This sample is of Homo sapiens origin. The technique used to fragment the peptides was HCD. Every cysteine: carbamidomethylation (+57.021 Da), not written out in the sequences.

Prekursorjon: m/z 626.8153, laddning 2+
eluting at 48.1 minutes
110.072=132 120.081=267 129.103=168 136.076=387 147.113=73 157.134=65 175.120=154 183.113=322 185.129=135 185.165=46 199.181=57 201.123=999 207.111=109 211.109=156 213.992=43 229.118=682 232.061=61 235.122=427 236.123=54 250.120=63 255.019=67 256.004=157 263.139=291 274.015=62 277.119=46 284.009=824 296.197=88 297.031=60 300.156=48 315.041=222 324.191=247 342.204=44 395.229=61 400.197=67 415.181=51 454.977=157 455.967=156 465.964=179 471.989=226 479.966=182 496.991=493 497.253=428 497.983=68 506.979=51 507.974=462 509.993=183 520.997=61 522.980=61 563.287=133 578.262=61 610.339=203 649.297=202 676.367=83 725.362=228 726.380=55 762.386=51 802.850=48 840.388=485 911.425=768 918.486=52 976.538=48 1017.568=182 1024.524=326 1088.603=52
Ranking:
- EVIADDLPHPF	near certain, 99%
Modifications: none; Mass error: +2.0 ppm; Intensity explained: 43%; Taxon: Homo sapiens; Residues whose order the peaks leave open: E1-V2, P10-F11
Peak assignments:
Imm-H	110.072
Imm-F	120.081
int(IA-CO)	157.134
int(IA)	185.129
a2	201.123
b2-H2O	211.109
b2	229.118
y2	263.139
int(IAD)	300.156
b3-H2O	324.191
b3	342.204
b4-H2O	395.229
y3	400.197
int(IADD)	415.181
y4	497.253
y5	610.339
y6	725.362
y7	840.388
y8	911.425